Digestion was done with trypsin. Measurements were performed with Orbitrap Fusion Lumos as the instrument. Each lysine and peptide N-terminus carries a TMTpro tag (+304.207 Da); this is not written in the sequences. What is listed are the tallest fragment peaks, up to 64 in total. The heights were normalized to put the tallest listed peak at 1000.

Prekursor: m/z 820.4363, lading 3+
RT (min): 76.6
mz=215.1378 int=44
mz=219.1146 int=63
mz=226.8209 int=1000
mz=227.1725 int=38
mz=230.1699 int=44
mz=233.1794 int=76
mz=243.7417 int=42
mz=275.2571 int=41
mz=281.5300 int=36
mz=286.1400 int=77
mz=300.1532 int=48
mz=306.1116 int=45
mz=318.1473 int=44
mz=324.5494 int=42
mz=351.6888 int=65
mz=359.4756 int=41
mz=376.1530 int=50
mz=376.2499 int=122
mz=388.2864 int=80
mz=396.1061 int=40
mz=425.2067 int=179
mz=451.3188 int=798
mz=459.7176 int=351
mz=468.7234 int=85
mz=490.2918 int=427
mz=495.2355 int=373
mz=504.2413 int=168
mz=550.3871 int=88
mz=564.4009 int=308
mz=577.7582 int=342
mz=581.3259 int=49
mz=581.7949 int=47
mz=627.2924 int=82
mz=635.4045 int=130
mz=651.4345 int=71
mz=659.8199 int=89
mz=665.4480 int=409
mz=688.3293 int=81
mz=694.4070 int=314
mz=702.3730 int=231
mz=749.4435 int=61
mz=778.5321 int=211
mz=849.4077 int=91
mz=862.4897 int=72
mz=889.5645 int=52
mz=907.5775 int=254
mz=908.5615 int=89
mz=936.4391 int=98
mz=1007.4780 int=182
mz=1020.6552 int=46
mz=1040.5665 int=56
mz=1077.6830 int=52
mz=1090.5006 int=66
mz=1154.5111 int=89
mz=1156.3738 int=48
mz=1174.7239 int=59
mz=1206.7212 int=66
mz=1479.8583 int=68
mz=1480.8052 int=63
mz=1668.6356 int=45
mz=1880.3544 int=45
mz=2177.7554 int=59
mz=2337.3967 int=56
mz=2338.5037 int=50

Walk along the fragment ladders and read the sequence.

The 3+ precursor ion, m/z 820.4363, has neutral mass 2458.287 Da.

y ions read from the C-terminal end; the starting point is water plus a proton (19.018):
y1 451.3188: +432.3010 = K(+304.21)
y2 564.4009: +113.0821 = L/I
y3 665.4480: +101.0471 = T
y4 778.5321: +113.0841 = L/I
y5 907.5775: +129.0454 = E
y6 1020.6552: +113.0777 = L/I
y7 1077.6830: +57.0278 = G
y8 1206.7212: +129.0382 = E
Beyond the last y ion, up to the whole peptide (MH+): 1252.57 = a gap of unknown composition

b series | from N-terminus | start H+ (1.007):
b1 376.2499: +375.2426 = A with the terminal +304.21
b2 490.2918: +114.0419 = N
b4 702.3730: +212.0812 = a gap (could be D + P, in either order)
b5 849.4077: +147.0347 = M(+15.99)
b6 936.4391: +87.0314 = S
b7 1007.4780: +71.0389 = A
b8 1154.5111: +147.0331 = M(+15.99)

Joining the ladders at b 1154.5111 and y 1206.7212: 99.07 = V

These steps get as far as AN{212.0812}M(ox)SAM(ox)VEGLELTLK, leaving the gaps open. Leu and Ile weigh the same, so both are written L.

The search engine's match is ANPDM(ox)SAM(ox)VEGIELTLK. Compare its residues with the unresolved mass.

Gap 212.0812 -> PD (212.080)
The whole peptide comes to 2458.294 Da, against 2458.287 measured.

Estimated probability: 99%
Marked peaks: 451.3188 (y1) | 490.2918 (b2) | 665.4480 (y3) | 564.4009 (y2) | 907.5775 (y5) | 702.3730 (b4) | 778.5321 (y4) | 1007.4780 (b7) | 376.2499 (b1) | 936.4391 (b6) | 849.4077 (b5) | 1154.5111 (b8) | 286.1400 (internal VEG) | 1206.7212 (y8) | 889.5645 (y5-H2O) | 1077.6830 (y7) | 376.1530 (internal M(ox)VE) | 300.1532 (internal EGI) | 1020.6552 (y6) | 306.1116 (internal M(ox)SA) | 318.1473 (internal AM(ox)V)